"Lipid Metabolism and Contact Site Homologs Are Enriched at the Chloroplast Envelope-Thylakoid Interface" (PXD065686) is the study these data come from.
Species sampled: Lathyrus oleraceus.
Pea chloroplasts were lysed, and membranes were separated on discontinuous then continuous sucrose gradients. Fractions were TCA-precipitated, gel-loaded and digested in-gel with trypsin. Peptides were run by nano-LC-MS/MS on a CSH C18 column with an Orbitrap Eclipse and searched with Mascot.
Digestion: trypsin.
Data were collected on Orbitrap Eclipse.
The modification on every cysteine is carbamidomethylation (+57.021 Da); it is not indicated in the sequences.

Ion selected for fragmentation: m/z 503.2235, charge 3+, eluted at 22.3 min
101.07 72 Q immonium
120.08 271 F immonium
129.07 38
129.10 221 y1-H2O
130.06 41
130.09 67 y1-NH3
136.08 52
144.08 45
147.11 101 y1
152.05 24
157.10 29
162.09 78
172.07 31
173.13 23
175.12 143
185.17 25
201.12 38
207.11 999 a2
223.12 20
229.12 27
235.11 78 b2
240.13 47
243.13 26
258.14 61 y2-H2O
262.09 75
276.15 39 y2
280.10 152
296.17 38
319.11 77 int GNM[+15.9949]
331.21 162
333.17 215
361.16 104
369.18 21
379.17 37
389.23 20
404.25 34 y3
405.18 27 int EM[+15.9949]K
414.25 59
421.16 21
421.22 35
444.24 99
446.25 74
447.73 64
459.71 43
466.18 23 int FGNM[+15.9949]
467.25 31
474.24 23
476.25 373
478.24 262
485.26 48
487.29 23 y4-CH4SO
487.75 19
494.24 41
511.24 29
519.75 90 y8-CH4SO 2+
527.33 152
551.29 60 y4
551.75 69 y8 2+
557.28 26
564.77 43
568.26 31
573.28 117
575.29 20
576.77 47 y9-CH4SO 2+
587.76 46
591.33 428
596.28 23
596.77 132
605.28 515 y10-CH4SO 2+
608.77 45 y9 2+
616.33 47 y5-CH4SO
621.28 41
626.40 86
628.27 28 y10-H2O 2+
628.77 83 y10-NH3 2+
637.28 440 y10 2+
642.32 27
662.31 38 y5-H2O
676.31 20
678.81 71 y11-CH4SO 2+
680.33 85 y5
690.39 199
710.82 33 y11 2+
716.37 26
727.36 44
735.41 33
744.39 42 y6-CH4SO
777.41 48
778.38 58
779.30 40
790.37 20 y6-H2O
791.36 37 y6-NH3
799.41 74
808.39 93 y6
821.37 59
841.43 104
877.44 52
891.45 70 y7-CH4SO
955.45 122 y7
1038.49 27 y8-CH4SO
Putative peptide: SFGNM[+15.9949]FQEM[+15.9949]KEK [high, 99%]
PTMs: oxidation on M5 and oxidation on M9; Formula: C64H98N16O22S2; Calculated mass: 1506.6483 Da; Precursor error: +0.2 ppm; Share of listed intensity explained: 47%; Cleavages seen: 11 of 11; Source protein: Uncharacterized protein (KIW84_052904, A0A9D4WRB0); Residues: 144-155